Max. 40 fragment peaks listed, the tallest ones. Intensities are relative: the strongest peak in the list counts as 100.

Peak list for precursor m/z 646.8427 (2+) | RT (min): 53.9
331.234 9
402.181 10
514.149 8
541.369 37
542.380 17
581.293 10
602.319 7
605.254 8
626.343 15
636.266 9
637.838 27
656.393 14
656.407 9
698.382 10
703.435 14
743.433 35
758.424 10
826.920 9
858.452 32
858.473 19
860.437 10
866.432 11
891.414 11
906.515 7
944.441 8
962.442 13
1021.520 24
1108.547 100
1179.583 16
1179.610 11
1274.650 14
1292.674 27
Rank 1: IASYDSDPLIAK, 99%
Chemical formula: C58H93N13O20; Theoretical neutral mass: 1291.6660 Da; Mass error: +3.8 ppm; Cleavages seen: 8 of 11; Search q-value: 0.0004; Neutral mass: 1291.671 Da; Residues the ladder does not order: P8-L9, I10-K12
Annotated peaks:
y3 331.234
y5 541.369
y11-H2O++ 581.293
prec-H2O++ 637.838
y6 656.393
y7 743.433
y8 858.452
b9-H2O 944.441
b9 962.442
y9 1021.520
y10 1108.547
y11 1179.583
prec 1292.674

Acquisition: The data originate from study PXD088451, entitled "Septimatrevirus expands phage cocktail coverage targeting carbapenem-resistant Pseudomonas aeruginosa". Protease for the digest: trypsin. For these measurements the instrument was timsTOF HT.